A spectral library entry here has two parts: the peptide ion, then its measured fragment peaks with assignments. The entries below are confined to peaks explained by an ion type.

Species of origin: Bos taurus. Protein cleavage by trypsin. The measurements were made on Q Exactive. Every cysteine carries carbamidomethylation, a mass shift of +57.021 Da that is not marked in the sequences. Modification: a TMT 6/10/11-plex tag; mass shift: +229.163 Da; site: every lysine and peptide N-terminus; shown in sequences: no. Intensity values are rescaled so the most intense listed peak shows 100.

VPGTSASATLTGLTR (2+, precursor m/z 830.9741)
112.09 = 2 imm. R-NH3
155.08 = 4 int. PG
158.09 = 3 y1-NH3
159.08 = 1 int. GT
175.12 = 12 y1
230.17 = 100 cleaved tag
238.12 = 2 int. PGT-H2O
256.13 = 3 int. PGT
259.14 = 3 y2-NH3
276.17 = 1 y2
301.24 = 49 a1
329.24 = 55 b1
414.20 = 1 int. PGTSA
446.27 = 2 y4
547.32 = 2 y5
657.85 = 1 y14-H2O²⁺
660.40 = 3 y6
666.86 = 4 y14²⁺
742.43 = 1 b6
761.45 = 2 y7
821.97 = 2 p-H2O²⁺
900.50 = 1 b8
919.52 = 3 y9
990.56 = 3 y10
1001.55 = 2 b9
1077.59 = 3 y11
1178.64 = 2 y12
1235.66 = 3 y13
1314.70 = 3 y14-H2O
1315.70 = 3 y14-H2O iso1
1332.71 = 49 y14
How sure: 99%

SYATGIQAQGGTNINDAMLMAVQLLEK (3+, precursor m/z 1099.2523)
101.07 = 21 imm. Q
104.05 = 7 imm. M
136.08 = 17 imm. Y
143.12 = 6 int. GI-CO
171.11 = 6 int. GI
198.09 = 7 int. TN-H2O
200.10 = 7 int. QA
200.14 = 8 int. NI-CO
203.09 = 8 int. AM
216.10 = 12 int. TN
217.14 = 11 int. ML-CO
228.13 = 13 int. NI
230.08 = 7 int. ND
230.17 = 100 cleaved tag
242.15 = 7 int. IQ
245.13 = 13 int. ML
299.17 = 10 int. GIQ
301.11 = 14 int. NDA
316.17 = 8 int. AML
317.20 = 8 b1
328.16 = 6 int. QAQ
376.28 = 84 y1
443.22 = 8 int. TNIN
480.27 = 13 b2
487.31 = 7 y2-H2O
505.32 = 66 y2
551.30 = 24 b3
618.40 = 59 y3
652.35 = 23 b4
691.36 = 7 b5-H2O
709.37 = 42 b5
731.49 = 41 y4
794.46 = 14 a6
822.46 = 54 b6
841.53 = 6 y5-H2O
842.52 = 14 y5-NH3
859.55 = 35 y5
922.52 = 6 a7
950.51 = 50 b7
958.62 = 29 y6
1021.55 = 37 b8
1029.65 = 27 y7
1121.61 = 6 a9
1149.61 = 43 b9
1160.69 = 24 y8
1206.63 = 12 b10
1273.78 = 14 y9
1478.76 = 7 b13
How sure: 99%

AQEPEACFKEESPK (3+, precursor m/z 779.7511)
101.07 = 3 imm. Q
120.08 = 2 imm. F
133.04 = 3 imm. C(cam)
230.17 = 100 cleaved tag
272.17 = 2 y3-NH3²⁺
273.21 = 10 a1
298.14 = 2 int. PEA
301.21 = 18 b1
376.28 = 15 y1
401.27 = 4 a2
429.27 = 17 b2
473.33 = 19 y2
530.31 = 10 a3
540.30 = 3 b3-H2O
558.31 = 23 b3
560.36 = 11 y3
588.36 = 3 y6²⁺
661.89 = 3 y7²⁺
689.41 = 6 y4
741.91 = 3 y8²⁺
760.41 = 5 b9²⁺
763.42 = 3 int. FKEE
773.75 = 5 p-H2O³⁺
777.43 = 6 y9²⁺
784.41 = 6 b5
818.45 = 6 y5
824.93 = 4 b10²⁺
855.44 = 3 b6
889.45 = 6 b11²⁺
890.47 = 21 y11²⁺
932.96 = 4 b12²⁺
954.99 = 3 y12²⁺
1010.02 = 2 y13-H2O²⁺
1010.51 = 3 y13-NH3²⁺
1015.48 = 2 b7
1019.02 = 4 y13²⁺
1162.55 = 2 b8
How sure: 99%

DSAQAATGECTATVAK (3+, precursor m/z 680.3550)
101.07 = 5 imm. Q
102.06 = 9 imm. E
133.04 = 17 imm. C(cam)
141.07 = 2 int. SA-H2O
145.10 = 5 int. AT-CO
155.08 = 4 int. AT-H2O
159.08 = 10 int. SA
173.09 = 7 int. AT
173.13 = 6 int. TV-CO
187.07 = 12 int. GE
201.12 = 3 int. TV
230.17 = 42 cleaved tag
234.09 = 3 int. CT-CO
244.07 = 5 int. CT-H2O
262.09 = 5 int. CT
288.12 = 9 int. TGE
345.20 = 5 b1
347.10 = 3 int. GEC
376.28 = 43 y1
429.30 = 2 y2-H2O
432.23 = 4 b2
447.31 = 100 y2
475.27 = 3 a3
503.27 = 15 b3
546.38 = 28 y3
603.33 = 4 a4
631.32 = 37 b4
647.43 = 35 y4
674.37 = 5 a5
700.46 = 4 y5-H2O
702.36 = 38 b5
718.47 = 15 y5
773.40 = 38 b6
801.50 = 3 y6-H2O
819.52 = 8 y6
846.45 = 2 a7
856.44 = 3 b7-H2O
874.44 = 17 b7
913.46 = 2 b8-H2O
931.47 = 12 b8
979.54 = 4 y7
1032.51 = 3 a9
1060.51 = 18 b9
1220.53 = 3 b10
How sure: 99%

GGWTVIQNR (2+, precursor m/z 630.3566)
101.07 = 16 imm. Q
112.09 = 20 imm. R-NH3
157.11 = 3 y1-H2O
158.09 = 24 y1-NH3
159.09 = 11 imm. W
175.12 = 76 y1
230.17 = 100 cleaved tag
259.20 = 9 a1
272.14 = 33 y2-NH3
287.19 = 13 b1
289.16 = 12 y2
316.22 = 6 a2
344.21 = 15 b2
356.70 = 5 y6-H2O²⁺
399.21 = 3 y3-H2O
400.19 = 13 y3-NH3
417.22 = 11 y3
502.30 = 23 a3
513.28 = 6 y4-NH3
530.30 = 37 b3
612.34 = 4 y5-NH3
613.33 = 25 b4-H2O
621.35 = 7 p-H2O²⁺
621.84 = 19 p-NH3²⁺
702.41 = 23 a5
712.40 = 10 b5-H2O
730.41 = 90 b5
815.50 = 5 a6
843.49 = 30 b6
916.51 = 4 y7
943.55 = 3 a7
971.55 = 13 b7
973.53 = 8 y8
How sure: 99%

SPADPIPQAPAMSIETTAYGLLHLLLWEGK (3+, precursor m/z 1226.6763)
101.07 = 6 imm. Q
102.06 = 7 imm. E
110.07 = 37 imm. H
136.08 = 22 imm. Y
159.09 = 13 imm. W
230.17 = 74 cleaved tag
240.13 = 5 int. APA
284.12 = 7 int. PAD
289.21 = 5 a1
297.15 = 28 int. PQA
317.20 = 26 b1
326.17 = 6 int. DPI
364.23 = 8 int. LLH
376.28 = 30 y1
433.30 = 27 y2
465.24 = 8 int. PQAPA
485.29 = 7 b3
562.34 = 24 y3
600.32 = 100 b4
612.87 = 7 y8²⁺
697.37 = 11 b5
748.42 = 29 y4
782.46 = 16 a6
810.45 = 74 b6
861.51 = 23 y5
974.59 = 29 y6
1035.57 = 11 b8
1087.68 = 21 y7
1106.60 = 28 b9
1224.75 = 16 y8
1287.67 = 5 b23-NH3²⁺
1337.81 = 6 y9
1434.76 = 13 y24²⁺
1507.91 = 5 y11
1539.83 = 6 y26²⁺
How sure: 99%